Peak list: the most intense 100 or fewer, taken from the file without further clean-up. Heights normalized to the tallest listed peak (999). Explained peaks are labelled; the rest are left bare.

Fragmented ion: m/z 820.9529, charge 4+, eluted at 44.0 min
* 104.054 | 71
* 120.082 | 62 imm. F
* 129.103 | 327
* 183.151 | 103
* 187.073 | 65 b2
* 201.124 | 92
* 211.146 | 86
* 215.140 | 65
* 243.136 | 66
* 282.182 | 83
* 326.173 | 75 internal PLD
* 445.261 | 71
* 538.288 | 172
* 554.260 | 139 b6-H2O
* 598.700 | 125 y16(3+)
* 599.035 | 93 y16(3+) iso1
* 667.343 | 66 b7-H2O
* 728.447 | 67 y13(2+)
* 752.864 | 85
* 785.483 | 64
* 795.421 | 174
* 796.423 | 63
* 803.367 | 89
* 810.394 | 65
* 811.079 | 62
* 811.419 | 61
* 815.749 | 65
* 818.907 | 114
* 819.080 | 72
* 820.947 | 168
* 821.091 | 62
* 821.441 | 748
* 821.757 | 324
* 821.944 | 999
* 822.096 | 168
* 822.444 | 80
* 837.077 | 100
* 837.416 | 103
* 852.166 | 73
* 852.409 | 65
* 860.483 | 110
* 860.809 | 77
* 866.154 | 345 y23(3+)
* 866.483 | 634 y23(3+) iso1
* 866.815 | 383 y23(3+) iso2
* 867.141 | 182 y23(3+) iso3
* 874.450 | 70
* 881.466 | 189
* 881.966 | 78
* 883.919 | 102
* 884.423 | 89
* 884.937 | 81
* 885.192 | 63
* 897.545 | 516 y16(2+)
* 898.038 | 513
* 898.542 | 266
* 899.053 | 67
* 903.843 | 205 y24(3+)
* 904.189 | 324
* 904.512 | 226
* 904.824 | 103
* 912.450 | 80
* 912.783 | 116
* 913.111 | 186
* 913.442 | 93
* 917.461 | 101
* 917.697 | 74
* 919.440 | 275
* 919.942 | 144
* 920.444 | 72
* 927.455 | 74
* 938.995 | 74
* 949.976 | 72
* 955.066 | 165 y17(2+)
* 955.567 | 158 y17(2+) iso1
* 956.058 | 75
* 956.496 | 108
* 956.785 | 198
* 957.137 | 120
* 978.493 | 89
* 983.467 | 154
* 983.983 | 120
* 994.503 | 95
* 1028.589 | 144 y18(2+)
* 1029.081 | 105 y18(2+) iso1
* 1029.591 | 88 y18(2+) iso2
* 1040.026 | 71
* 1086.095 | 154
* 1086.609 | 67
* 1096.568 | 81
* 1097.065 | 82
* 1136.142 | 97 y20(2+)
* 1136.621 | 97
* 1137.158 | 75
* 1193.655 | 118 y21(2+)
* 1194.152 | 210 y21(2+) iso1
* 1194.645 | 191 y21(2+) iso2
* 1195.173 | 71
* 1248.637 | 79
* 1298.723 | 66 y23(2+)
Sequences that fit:
1) GENATVLPLDTNFDPQLATALRTLQAKINR	0.90
PTMs: none | Formula: C143H238N42O46 | Monoisotopic mass: 3279.7575 Da | Bonds covered: 9 of 29 | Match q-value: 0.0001 | From protein: C-terminal-processing peptidase S41A (DEACI_0327, A0A8S0X320) | Taxon: Acididesulfobacillus acetoxydans | Observed mass: 3279.782 Da | Order taken from the database: G1-E2, N3-V6, P8-L9, T11-N12, P15-L17, A18-R30

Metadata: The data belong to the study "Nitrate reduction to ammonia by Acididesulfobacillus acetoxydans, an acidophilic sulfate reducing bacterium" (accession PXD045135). Species sampled: Acididesulfobacillus acetoxydans. Sample conditions: strain: DSM 29876; material: cells; medium: anoxic basal medium with glycerol and yeast extract; time: mid-exponential phase; treatment: sulfate as electron acceptor (20 mM sulfate). The proteins underwent trypsin digestion. The fragmentation method was HCD, and the measurements were made on Orbitrap Exploris 480.